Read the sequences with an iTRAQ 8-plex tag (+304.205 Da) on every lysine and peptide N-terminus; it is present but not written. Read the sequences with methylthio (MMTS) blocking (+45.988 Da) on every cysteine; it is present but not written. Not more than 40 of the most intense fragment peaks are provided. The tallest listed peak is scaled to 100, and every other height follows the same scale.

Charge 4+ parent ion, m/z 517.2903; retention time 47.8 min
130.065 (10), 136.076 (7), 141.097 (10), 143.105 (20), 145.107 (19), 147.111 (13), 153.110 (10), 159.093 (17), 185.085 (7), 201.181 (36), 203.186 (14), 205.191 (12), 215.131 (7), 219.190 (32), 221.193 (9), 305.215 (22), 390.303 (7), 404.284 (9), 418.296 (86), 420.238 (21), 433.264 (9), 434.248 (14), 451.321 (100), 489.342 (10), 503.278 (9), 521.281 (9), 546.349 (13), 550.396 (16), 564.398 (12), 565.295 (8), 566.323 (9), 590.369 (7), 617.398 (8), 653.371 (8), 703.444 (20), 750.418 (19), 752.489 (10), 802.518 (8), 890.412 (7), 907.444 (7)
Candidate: DTNGSQFFITTVK
Assignment confidence: high
PTMs: only the fixed ones; Elemental formula: C79[13C]14H148N22[15N]2O28; Explained intensity: 30%; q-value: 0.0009; Protein match: Peptidyl-prolyl cis-trans isomerase B (PPIB, P23284); Position in protein: 146-158; Measured neutral mass: 2065.132 Da; Stretches of unproven order: N3-Q6, F7-I9
Peak assignments:
y1+ 451.321
tag ion 305.215
b1+ 420.238
y2+ 550.396
y4+ 752.489
b2-H2O+ 503.278
b2+ 521.281
b6+ 907.444
b6-NH3+ 890.412

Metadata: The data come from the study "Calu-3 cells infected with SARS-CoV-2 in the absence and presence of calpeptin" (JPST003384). Source organism: Homo sapiens. The sample: strain: Calu-3; material: cells. The proteins had been digested by trypsin. These spectra were measured on TripleTOF 5600.